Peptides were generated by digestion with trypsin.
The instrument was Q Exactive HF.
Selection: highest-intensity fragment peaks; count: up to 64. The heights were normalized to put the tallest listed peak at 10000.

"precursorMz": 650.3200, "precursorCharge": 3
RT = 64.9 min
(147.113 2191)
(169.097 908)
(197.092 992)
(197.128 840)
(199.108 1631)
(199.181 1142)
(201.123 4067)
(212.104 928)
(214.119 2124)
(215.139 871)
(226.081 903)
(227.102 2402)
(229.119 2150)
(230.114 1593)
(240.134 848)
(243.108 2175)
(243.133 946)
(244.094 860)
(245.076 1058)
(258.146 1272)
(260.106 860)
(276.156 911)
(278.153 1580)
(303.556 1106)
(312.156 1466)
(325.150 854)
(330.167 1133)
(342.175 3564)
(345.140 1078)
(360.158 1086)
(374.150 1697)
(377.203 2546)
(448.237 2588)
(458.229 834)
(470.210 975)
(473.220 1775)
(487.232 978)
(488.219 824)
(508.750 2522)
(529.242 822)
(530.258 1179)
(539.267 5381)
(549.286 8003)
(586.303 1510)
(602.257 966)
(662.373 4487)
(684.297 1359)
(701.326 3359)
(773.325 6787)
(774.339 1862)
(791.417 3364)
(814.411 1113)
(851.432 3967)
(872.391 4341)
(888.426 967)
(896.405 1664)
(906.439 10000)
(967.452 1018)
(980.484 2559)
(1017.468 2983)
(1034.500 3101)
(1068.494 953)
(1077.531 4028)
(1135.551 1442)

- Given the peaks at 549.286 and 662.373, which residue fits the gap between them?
  Taking the difference yields 113.087, in agreement with leucine or isoleucine (L/I), residue mass 113.084.

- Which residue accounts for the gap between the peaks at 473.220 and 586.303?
  The two peaks differ by 113.083; this matches leucine or isoleucine (L/I), residue mass 113.084.

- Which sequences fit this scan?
  * VNQMLDLTQDEITATEK [0.99]

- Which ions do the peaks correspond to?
    906.439 y8
  549.286 y5
  662.373 y6
  201.123 int(LD-CO)
  342.175 b3
  791.417 y7
  701.326 b6
  1034.500 y9
  1017.468 y9-NH3
  448.237 y4
  377.203 y3
  508.750 y9-H2O 2+
  147.113 y1
  243.108 int(NQ)
  229.119 int(LD)
  214.119 b2
  473.220 b4
  374.150 int(NQM)
  230.114 int(TQ)
  586.303 b5
  312.156 int(DLT-H2O)
  1135.551 y10
  684.297 b6-NH3
  258.146 y2-H2O
  330.167 int(DLT)
  814.411 b7
  360.158 int(MLD)
  345.140 int(TQD)
  245.076 int(DE)
  197.092 b2-NH3
  487.232 int(NQML)
  888.426 y8-H2O
  243.133 int(EI)
  212.104 int(TQ-H2O)
  276.156 y2
  215.139 int(LT)
  244.094 int(QD)
  260.106 int(QM)
  325.150 b3-NH3
  197.128 int(LT-H2O)
  488.219 int(QMLD)

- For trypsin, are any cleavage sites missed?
  Count: 0.

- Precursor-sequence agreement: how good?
  Calculation gives m/z 650.3226, hence an error of -4.0 ppm.

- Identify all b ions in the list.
  b2, b3, b4, b5, b6 and b7.

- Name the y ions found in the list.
  y1, y2, y3, y4, y5, y6, y7, y8, y9 and y10.